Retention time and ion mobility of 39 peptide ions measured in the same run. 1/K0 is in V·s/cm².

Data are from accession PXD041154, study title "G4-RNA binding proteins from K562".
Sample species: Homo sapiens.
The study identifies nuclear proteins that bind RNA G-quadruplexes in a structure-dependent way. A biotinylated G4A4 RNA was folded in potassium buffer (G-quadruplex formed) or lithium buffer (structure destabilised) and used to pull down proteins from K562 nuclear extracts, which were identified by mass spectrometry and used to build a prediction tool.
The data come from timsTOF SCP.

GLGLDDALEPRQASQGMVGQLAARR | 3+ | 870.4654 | 28.3 min | 1.096
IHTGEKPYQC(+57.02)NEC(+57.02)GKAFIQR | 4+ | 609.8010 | 13.9 min | 0.903
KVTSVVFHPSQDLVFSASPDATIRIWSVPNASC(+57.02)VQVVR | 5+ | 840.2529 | 35.9 min | 1.084
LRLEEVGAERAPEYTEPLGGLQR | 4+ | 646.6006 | 26.1 min | 0.932
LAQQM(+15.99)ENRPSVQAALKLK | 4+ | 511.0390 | 18.1 min | 0.811
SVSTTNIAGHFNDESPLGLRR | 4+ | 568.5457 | 23.7 min | 0.823
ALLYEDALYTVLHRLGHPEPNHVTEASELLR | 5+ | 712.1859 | 41.6 min | 0.993
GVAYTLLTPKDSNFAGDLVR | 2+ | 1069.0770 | 32.5 min | 1.246
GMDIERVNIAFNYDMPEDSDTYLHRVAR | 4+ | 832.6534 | 31.7 min | 0.965
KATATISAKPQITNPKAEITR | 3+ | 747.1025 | 14.3 min | 1.008
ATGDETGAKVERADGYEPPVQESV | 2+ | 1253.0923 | 19.5 min | 1.231
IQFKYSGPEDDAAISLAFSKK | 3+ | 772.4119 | 30.1 min | 1.048
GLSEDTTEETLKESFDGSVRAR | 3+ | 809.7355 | 26.2 min | 1.022
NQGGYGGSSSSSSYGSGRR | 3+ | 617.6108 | 9.0 min | 0.867
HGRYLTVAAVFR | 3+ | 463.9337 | 22.2 min | 0.818
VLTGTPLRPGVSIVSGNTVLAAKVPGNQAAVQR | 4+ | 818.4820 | 27.8 min | 1.047
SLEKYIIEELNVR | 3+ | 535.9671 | 36.5 min | 0.804
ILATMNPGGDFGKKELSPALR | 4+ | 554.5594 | 24.6 min | 0.889
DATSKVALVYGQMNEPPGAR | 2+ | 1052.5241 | 24.6 min | 1.175
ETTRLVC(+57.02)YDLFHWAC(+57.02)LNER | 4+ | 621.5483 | 36.1 min | 0.846
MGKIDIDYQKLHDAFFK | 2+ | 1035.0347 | 31.7 min | 1.214
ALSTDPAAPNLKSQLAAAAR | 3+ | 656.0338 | 23.2 min | 0.893
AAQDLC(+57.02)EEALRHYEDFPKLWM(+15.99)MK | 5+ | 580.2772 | 35.9 min | 0.853
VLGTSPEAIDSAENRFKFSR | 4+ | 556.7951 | 26.0 min | 0.850
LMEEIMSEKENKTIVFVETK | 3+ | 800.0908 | 27.5 min | 0.991
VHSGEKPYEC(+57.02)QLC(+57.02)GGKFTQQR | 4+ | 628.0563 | 15.0 min | 0.903
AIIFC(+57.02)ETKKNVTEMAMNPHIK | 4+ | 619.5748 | 23.7 min | 0.890
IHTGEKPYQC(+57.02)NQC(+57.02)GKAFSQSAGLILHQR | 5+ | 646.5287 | 20.3 min | 0.937
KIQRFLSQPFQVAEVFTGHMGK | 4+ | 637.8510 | 33.5 min | 0.930
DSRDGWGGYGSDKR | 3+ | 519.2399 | 13.8 min | 0.792
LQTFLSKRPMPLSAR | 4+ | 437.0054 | 21.4 min | 0.794
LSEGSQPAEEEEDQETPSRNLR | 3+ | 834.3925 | 15.0 min | 0.904
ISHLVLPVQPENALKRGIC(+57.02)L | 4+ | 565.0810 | 31.5 min | 0.848
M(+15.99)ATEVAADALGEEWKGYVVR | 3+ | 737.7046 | 31.8 min | 1.000
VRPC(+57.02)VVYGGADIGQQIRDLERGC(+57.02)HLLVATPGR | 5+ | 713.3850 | 33.3 min | 0.991
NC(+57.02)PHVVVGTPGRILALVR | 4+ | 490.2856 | 28.3 min | 0.844
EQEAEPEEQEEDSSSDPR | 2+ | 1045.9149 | 11.8 min | 1.101
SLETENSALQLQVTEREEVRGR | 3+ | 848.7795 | 22.6 min | 1.008
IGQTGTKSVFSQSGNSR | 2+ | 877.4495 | 13.8 min | 1.093